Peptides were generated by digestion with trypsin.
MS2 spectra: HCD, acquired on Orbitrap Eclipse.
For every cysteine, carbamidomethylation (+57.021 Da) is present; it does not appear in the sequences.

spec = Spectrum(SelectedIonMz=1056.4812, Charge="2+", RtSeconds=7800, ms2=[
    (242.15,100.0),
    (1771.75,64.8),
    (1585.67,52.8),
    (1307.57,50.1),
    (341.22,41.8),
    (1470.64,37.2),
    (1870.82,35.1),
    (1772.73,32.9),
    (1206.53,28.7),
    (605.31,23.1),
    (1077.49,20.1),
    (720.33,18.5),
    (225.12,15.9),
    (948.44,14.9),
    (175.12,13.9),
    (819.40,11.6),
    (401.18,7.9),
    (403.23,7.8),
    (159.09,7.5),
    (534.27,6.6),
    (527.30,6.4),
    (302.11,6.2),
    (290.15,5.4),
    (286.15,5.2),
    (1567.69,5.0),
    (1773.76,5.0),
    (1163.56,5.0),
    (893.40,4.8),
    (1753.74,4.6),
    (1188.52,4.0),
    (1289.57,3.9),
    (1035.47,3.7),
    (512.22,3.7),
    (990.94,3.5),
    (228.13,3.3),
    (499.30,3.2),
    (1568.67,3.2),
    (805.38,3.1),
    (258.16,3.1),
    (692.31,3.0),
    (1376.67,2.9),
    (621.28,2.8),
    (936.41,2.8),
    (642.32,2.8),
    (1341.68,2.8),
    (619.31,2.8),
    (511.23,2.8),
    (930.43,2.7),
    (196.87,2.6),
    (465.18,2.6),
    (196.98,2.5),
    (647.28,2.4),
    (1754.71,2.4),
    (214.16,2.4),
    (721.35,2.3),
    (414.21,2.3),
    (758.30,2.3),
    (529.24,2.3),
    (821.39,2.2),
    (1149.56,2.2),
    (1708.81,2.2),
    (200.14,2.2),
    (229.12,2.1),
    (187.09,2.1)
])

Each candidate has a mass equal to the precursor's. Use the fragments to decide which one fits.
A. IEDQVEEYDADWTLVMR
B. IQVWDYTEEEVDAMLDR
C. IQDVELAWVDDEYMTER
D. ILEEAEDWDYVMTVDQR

Candidate B.

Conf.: 99%
Interpreted peaks:
mz,ion
159.09,imm W
175.12,y1
200.14,internal-QV-CO
214.16,a2
225.12,b2-NH3
228.13,internal-QV
229.12,internal-EV
242.15,b2
258.16,internal-VW-CO
286.15,internal-VW
290.15,y2
302.11,internal-WD
341.22,b3
401.18,internal-VWD
403.23,y3
499.30,a4
527.30,b4
529.24,internal-QVWD
534.27,y4
605.31,y5
642.32,b5
720.33,y6
805.38,b6
819.40,y7
930.43,y8-H2O
948.44,y8
990.94,y16-H2O²⁺
1035.47,b8
1077.49,y9
1188.52,y10-H2O
1206.53,y10
1289.57,y11-H2O
1307.57,y11
1470.64,y12
1585.67,y13
1753.74,y14-H2O
1754.71,y14-NH3
1771.75,y14
1870.82,y15